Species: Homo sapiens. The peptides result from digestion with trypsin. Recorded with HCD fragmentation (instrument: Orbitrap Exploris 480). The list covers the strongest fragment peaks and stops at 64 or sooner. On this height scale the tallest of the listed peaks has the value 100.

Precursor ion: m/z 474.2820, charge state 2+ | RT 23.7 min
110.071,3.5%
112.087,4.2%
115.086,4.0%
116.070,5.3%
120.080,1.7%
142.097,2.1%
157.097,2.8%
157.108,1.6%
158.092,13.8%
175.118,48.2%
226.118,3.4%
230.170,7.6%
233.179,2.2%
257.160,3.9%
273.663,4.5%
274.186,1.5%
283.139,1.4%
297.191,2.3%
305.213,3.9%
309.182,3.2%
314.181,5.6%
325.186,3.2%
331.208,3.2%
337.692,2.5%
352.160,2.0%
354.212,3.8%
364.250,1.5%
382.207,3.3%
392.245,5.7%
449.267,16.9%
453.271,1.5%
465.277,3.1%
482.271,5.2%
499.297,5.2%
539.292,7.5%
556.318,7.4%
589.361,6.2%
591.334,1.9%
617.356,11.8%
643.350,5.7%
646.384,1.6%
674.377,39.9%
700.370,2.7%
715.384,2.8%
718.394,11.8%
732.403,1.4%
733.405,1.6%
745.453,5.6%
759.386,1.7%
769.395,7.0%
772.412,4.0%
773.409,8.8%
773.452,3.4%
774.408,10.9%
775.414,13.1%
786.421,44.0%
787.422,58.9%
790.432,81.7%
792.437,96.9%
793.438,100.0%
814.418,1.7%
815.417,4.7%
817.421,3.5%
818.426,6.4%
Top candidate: [TMTpro]-SGPAGVR (70%) / something else (30%)
Fragment assignments:
112.087,immonium R-NH3
157.108,y1-H2O
158.092,y1-NH3
175.118,y1
226.118,internal GPA
257.160,y2-NH3
274.186,y2
283.139,internal GPAG
305.213,tag ion
314.181,y3-NH3
325.186,internal PAGV
331.208,y3
364.250,a1
392.245,b1
449.267,b2
465.277,precursor-H2O++
482.271,y5-NH3
499.297,y5
539.292,y6-NH3
556.318,y6
589.361,a4
617.356,b4
646.384,a5
674.377,b5
745.453,a6
773.452,b6